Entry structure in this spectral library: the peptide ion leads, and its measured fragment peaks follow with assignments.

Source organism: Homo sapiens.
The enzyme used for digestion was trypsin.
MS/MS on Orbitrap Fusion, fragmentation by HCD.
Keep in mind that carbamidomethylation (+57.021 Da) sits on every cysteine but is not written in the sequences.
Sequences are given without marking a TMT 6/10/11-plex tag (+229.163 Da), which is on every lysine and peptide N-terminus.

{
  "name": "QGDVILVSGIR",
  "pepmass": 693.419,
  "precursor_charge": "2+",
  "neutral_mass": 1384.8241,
  "mass_to_charge": [110.07,120.08,136.08,158.09,173.15,173.45,173.46,175.12,176.16,188.16,230.17,247.20,248.18,271.18,328.20,330.23,345.22,358.23,371.72,376.28,415.23,428.26,432.25,447.31,514.30,530.28,531.33,542.35,614.41,627.38,629.35,644.41,672.41,672.69,678.33,678.42,684.42,684.91,704.40,714.43,730.91,742.43,757.50,792.37,803.45,827.52,855.51,856.57,953.58,954.58,971.59,1028.61,1041.61,1080.63,1098.64,1139.65,1156.67,1210.68,1211.71,1213.69,1227.71,1228.71,1230.72,1231.72],
  "height": [18,7,7,10,6,4,22,52,7,7,74,5,35,9,10,16,6,35,6,20,15,8,9,5,4,93,8,5,6,4,40,10,10,4,5,5,32,43,8,6,11,71,19,4,6,5,64,76,5,31,10,63,11,8,21,6,26,6,18,13,39,90,96,100],
  "label": ["","","","y1-NH3","","","","y1","","","tag ion","","","y2-NH3","y3-NH3","a1","y3","b1","","","y4-NH3","","y4","","y5-NH3","b3","y5","","","y6-NH3","b4","y6","","","","","precursor-H2O²⁺","precursor-NH3²⁺","","a5","","b5","y7","","","a6","b6","y8","y9-H2O","b7","y9","y10","b8","b9-H2O","b9","","","","","","","","",""]
}
Probability correct: 99%